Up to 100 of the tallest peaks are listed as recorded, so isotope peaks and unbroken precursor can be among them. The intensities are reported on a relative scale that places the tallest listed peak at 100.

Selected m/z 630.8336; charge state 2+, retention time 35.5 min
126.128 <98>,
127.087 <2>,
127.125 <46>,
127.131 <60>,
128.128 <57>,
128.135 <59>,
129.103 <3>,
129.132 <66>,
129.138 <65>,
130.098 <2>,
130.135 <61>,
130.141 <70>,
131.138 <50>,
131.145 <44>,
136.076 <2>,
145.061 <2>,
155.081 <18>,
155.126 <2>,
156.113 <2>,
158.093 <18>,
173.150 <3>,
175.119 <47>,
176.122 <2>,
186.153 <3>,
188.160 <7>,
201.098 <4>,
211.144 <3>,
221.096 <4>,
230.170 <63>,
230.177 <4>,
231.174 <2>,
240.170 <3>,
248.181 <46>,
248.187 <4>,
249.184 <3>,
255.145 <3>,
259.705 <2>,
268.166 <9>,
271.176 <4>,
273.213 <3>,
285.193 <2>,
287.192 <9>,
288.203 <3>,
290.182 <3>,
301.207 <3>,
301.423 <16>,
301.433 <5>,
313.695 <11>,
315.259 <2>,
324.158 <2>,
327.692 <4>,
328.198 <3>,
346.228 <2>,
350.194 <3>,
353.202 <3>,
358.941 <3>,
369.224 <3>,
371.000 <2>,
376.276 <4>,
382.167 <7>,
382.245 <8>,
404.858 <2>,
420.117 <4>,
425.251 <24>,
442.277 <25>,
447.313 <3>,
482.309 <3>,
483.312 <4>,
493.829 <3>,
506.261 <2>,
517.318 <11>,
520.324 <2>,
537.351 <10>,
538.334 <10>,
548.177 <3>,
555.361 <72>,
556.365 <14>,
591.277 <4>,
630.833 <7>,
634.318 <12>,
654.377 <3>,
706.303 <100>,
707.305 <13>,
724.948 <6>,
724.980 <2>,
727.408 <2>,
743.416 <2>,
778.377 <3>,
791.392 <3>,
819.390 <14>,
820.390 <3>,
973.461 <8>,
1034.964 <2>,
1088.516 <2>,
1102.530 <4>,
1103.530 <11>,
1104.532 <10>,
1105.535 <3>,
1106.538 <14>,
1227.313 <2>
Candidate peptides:
- [TMT6plex]-GSC[Carbamidomethyl]GDLPGLR (99%)
Mods: a TMT 6/10/11-plex tag on the N-terminus and carbamidomethylation on C3
Molecular formula: C49[13C]4H90N15[15N]O17S
Explained intensity: 79%
Bonds covered: 7 of 9
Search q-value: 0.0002
Protein match: Mitogen-activated protein kinase kinase kinase 12 (Map3k12, Q60700)
Location: 587-596
Protein's organism: Mus musculus
Peak assignments: 126.13 is reporter ion, 127.09 is internal-PG-CO, 127.13 is reporter ion, 127.13 is reporter ion, 128.13 is reporter ion, 128.14 is reporter ion, 129.13 is reporter ion, 129.14 is reporter ion, 130.14 is reporter ion, 130.14 is reporter ion, 131.14 is reporter ion, 131.15 is reporter ion, 155.08 is internal-PG, 158.09 is y1-NH3, 175.12 is y1, 176.12 is y1 iso1, 211.14 is internal-LP, 230.17 is tag ion, 231.17 is tag ion iso1, 268.17 is internal-LPG, 271.18 is y2-NH3, 287.19 is b1, 288.20 is y2, 346.23 is a2, 420.12 is internal-SC[Carbamidomethyl]GD, 425.25 is y4-NH3, 442.28 is y4, 506.26 is a3, 538.33 is y5-NH3, 555.36 is y5, 556.37 is y5 iso1, 591.28 is b4, 630.83 is precursor^2, 706.30 is b5, 707.31 is b5 iso1, 727.41 is y7, 791.39 is a6, 819.39 is b6, 820.39 is b6 iso1, 973.46 is b8

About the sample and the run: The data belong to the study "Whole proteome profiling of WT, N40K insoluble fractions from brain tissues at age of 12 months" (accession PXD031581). Species of origin: Mus musculus. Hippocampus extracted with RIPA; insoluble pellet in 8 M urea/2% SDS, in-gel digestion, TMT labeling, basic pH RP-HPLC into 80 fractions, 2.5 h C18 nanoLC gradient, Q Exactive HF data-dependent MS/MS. Conditions of this sample: run type: fraction series; material: hippocampus; time: 12 months of age; extract: RIPA-insoluble fraction (8 M urea, 2% SDS); tmt mix: wild type and N40K transgenic; fraction: 35. Digested with trypsin. Acquired on Q Exactive HF with HCD.